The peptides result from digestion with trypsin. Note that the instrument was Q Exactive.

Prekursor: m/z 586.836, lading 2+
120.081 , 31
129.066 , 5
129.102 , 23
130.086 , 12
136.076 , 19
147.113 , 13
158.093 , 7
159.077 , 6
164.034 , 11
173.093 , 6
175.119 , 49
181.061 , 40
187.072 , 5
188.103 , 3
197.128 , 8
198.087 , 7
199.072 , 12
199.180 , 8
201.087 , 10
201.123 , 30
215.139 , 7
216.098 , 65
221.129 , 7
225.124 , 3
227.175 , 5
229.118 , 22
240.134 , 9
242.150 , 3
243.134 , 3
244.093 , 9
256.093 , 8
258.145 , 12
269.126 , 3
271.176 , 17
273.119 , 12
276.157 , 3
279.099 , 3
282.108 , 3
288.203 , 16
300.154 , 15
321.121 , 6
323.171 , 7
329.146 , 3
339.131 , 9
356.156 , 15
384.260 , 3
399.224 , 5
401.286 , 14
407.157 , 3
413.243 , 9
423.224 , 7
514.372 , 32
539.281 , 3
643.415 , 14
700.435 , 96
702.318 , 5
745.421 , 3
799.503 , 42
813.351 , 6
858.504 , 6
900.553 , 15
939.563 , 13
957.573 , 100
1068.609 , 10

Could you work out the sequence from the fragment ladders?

Neutral mass 1171.657 Da (precursor m/z 586.836, 2+).

Stepping through the y ions from the C-terminus, beginning from water plus a proton (19.018):
y1 175.119: +156.101 = R
y2 288.203: +113.084 = L/I
y3 401.286: +113.083 = L/I
y4 514.372: +113.086 = L/I
y5 643.415: +129.043 = E
y6 700.435: +57.020 = G
y7 799.503: +99.068 = V
y8 900.553: +101.050 = T
y9 957.573: +57.020 = G
The last y ion falls 215.09 short of MH+, which corresponds to a gap that could be N + T, or Q + S

We read the b series from the N-terminus, starting from a proton (1.007):
b2 216.098: +215.091 = a gap that could be N + T, or Q + S
b3 273.119: +57.021 = G

So far the sequence reads (215.091 Da)GTVGELLLR, with masses in place of the unread parts. L is written for L/I.

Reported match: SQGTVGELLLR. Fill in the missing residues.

215.091 = SQ (calculated 215.091)
Its calculated mass is 1171.656 Da, and the precursor gives 1171.657.

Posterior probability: 99%
Matched peaks:
175.119  y1 +R
288.203  y2 +L
401.286  y3 +L
514.372  y4 +L
643.415  y5 +E
700.435  y6 +G
799.503  y7 +V
900.553  y8 +T
957.573  y9 +G
216.098  b2 +SQ
273.119  b3 +G
158.093  y1-NH3
271.176  y2-NH3
384.260  y3-NH3
939.563  y9-H2O
1068.609  y10-NH3
198.087  b2-H2O
199.072  b2-NH3
256.093  b3-NH3
356.156  b4-H2O
188.103  a2
159.077  internal GT
187.072  internal GE
199.180  internal LL-CO
201.123  internal TV
215.139  internal EL-CO
225.124  internal EL-H2O
227.175  internal LL
240.134  internal GTV-H2O
243.134  internal EL
258.145  internal GTV
300.154  internal GEL
399.224  internal VGEL